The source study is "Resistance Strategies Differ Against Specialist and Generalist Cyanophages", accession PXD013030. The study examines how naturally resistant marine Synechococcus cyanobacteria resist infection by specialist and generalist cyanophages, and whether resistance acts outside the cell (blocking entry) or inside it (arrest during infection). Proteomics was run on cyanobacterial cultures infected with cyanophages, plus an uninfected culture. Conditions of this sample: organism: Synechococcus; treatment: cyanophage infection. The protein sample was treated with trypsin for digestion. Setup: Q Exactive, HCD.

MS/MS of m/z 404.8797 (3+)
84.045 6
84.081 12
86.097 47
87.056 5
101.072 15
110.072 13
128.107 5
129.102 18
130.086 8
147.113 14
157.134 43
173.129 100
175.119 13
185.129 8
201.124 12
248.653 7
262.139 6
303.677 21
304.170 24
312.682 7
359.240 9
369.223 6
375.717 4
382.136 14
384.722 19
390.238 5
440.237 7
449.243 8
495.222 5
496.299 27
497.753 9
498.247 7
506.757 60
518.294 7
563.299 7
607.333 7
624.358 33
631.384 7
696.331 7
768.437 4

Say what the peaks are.
y1 +K: 147.113
y2 +D: 262.139
y3 +K: 390.238
y4 +Q: 518.294
y5 +I: 631.384
y6 +H: 768.437
y6++: 384.722
y7++ +E: 449.243
y8++ +D: 506.757
y9++ +I: 563.299
b2 +SI: 201.124
y1-H2O: 129.102
y1-NH3: 130.086
y6-H2O++: 375.717
y7-H2O++: 440.237
y8-H2O++: 497.753
y8-NH3++: 498.247
a2: 173.129
DEH internal: 382.136
IDEH internal: 495.222
imm(E-H2O): 84.045
imm(K-NH3): 84.081
imm(L/I): 86.097
imm(Q): 101.072
imm(H): 110.072

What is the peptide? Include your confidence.
SIDEHIQKDK [0.99]

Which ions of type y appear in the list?
y1, y2, y3, y4, y5, y6, y7, y8 and y9.

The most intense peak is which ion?
The identity of the m/z 173.129 peak is a2: the first 2 residues (SI), charge 1+, minus CO.